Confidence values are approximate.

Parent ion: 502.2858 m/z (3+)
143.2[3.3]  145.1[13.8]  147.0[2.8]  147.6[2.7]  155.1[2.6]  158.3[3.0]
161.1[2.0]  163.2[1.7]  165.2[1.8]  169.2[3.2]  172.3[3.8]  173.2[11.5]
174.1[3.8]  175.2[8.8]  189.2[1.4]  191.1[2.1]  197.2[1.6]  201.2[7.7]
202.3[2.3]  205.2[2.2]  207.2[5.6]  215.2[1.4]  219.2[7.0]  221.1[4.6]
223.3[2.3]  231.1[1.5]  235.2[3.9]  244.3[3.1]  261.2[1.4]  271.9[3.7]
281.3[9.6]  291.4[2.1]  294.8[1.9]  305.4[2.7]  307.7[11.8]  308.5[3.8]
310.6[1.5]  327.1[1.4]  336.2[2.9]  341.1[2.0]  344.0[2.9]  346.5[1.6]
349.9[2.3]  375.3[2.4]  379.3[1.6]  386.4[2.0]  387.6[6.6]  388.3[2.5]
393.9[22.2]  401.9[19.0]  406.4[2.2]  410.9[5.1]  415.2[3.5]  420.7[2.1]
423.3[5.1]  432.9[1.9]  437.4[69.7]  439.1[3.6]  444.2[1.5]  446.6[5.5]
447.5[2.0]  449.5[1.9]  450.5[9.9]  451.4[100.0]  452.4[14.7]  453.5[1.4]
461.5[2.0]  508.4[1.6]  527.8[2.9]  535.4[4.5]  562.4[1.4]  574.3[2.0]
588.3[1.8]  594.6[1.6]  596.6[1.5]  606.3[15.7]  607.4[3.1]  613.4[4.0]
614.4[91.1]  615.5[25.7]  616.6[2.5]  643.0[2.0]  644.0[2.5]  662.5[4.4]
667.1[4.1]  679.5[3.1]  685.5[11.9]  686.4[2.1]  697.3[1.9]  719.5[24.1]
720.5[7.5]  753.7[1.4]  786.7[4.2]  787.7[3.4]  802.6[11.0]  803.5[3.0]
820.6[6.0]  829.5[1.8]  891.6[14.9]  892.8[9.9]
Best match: [iTRAQ8plex]-DDAITAYK[iTRAQ8plex]
Estimated probability: 99%
Mods: an iTRAQ 8-plex tag on the N-terminus and an iTRAQ 8-plex tag on K8
Monoisotopic mass: 1503.8394 Da
Intensity explained: 64%
Bonds covered: 6 of 7
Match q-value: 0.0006
Precursor neutral mass: 1503.836 Da
Order not fixed by the main ion series: D1-D2
Interpreted peaks:
- 307.7: y2^2+
- 393.9: y4^2+
- 401.9: b5-H2O^2+
- 437.4: b6-H2O^2+
- 450.5: y5^2+
- 451.4: y1
- 452.4: y1 isotope
- 535.4: b2
- 606.3: b3
- 607.4: b3 isotope
- 614.4: y2
- 615.5: y2 isotope
- 685.5: y3
- 686.4: y3 isotope
- 719.5: b4
- 720.5: b4 isotope
- 820.6: b5
- 891.6: b6
- 892.8: b6 isotope

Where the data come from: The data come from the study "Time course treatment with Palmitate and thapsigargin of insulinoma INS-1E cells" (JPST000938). Sample source (organism): Rattus rattus. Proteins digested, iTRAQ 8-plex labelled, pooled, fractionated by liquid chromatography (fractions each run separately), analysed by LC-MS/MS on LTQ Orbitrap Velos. Sample details: material: INS-1E insulinoma cells; strain: INS-1E. Cleavage enzyme: trypsin. MS2 spectra: CID, acquired on LTQ Orbitrap Velos. Low-resolution MS/MS; allow 0.5 m/z on fragment masses.